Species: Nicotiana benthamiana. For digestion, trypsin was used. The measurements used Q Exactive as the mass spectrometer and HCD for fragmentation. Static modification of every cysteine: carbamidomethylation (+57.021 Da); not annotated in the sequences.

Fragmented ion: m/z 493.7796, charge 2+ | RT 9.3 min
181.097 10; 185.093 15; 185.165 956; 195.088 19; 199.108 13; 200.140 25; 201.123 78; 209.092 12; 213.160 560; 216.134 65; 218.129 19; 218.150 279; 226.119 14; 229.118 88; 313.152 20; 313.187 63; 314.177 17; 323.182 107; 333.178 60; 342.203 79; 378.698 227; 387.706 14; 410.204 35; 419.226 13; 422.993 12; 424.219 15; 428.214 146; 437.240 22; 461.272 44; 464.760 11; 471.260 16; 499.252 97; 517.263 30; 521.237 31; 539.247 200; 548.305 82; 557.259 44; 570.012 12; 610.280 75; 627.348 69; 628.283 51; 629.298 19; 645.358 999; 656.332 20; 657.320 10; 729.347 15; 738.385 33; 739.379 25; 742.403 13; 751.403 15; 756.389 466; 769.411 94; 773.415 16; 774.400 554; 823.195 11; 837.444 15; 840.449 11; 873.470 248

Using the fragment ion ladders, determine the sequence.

Given a precursor m/z of 493.7796 and a charge of 2+, the neutral mass equals 985.545 Da.

The y series goes from the C-terminus, and its starting value is water plus a proton (19.018):
y2 218.150: +199.132 = a gap that fits A + K (order open)
y3 333.178: +115.028 = D
y4 461.272: +128.094 = K
y5 548.305: +87.033 = S
y6 645.358: +97.053 = P
y7 774.400: +129.042 = E
y8 873.470: +99.070 = V
From the last y ion to the whole peptide (MH+): 113.08 = L/I

b ions, from the N-terminus, starting at a proton (1.007):
b2 213.160: +212.153 = a gap that fits L/I + V (order open)
b3 342.203: +129.043 = E
b(n) 769.411: +427.208 = residues not identified by this step
b(n) 840.449: +71.038 = A
From the last b ion to the whole peptide (MH+, less water): 128.09 = K

Answer: the peptide is IVEPSKDAK, with calculated mass 985.544 Da. Telling L from I takes more than these masses.

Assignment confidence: 99%
Ions assigned: 185.093 PS internal; 185.165 a2; 200.140 y2-18; 201.123 y2-17; 213.160 b2; 216.134 SK internal; 218.150 y2; 229.118 VE internal; 313.187 PSK internal; 314.177 y6-18^2; 323.182 y6^2; 333.178 y3; 342.203 b3; 378.698 y7-18^2; 387.706 y7^2; 428.214 PSKD internal; 437.240 y8^2; 461.272 y4; 499.252 PSKDA internal; 548.305 y5; 627.348 y6-18; 645.358 y6; 751.403 b7-18; 756.389 y7-18; 769.411 b7; 774.400 y7; 840.449 b8; 873.470 y8